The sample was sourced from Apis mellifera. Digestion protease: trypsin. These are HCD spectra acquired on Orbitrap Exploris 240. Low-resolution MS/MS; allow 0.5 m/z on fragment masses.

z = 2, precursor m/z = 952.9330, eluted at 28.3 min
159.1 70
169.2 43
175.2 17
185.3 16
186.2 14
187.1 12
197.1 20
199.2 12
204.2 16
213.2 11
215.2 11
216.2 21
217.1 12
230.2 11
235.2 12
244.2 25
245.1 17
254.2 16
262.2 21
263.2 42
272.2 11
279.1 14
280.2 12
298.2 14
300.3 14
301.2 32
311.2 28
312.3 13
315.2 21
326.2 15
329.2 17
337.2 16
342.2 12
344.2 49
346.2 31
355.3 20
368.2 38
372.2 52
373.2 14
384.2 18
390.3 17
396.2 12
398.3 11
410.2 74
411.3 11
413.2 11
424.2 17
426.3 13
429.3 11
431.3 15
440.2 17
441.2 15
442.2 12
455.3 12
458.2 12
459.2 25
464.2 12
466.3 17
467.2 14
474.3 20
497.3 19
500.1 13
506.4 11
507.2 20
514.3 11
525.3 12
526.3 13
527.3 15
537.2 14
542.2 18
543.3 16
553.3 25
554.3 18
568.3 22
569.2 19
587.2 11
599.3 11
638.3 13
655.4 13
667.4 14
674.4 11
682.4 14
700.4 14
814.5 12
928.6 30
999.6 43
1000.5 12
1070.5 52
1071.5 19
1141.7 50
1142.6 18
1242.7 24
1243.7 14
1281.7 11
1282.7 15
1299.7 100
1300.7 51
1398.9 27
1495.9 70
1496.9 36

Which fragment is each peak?
y1 at 175.2, y2 at 262.2, y3 at 390.3, y4 at 553.3, y5 at 667.4, y6 at 814.5, y7 at 928.6, y8 at 999.6, y9 at 1070.5, y10 at 1141.7, y11 at 1242.7, y12 at 1299.7, y13 at 1398.9, y14 at 1495.9, b2 at 263.2, b3 at 410.2, b4 at 507.2, y12-H2O at 1281.7, a2 at 235.2, b3 iso1 at 411.3, y8 iso1 at 1000.5, y9 iso1 at 1071.5, y10 iso1 at 1142.6, y11 iso1 at 1243.7, y12 iso1 at 1300.7, y14 iso1 at 1496.9

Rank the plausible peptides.
FDM[Oxidation]PVGTAAANFNYQSR
Est. probability: 0.99

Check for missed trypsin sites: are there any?
Missed cleavages: none.

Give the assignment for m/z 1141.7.
Ion: y10. m/z: 1141.7. Corresponds to the last 10 residues (AAANFNYQSR), charge 1+.

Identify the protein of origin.
Dolichyl-diphosphooligosaccharide--protein glycosyltransferase subunit 2 (LOC412045, A0A7M7LQ41), residues 495 to 511.

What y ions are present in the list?
y1, y2, y3, y4, y5, y6, y7, y8, y9, y10, y11, y12, y13 and y14.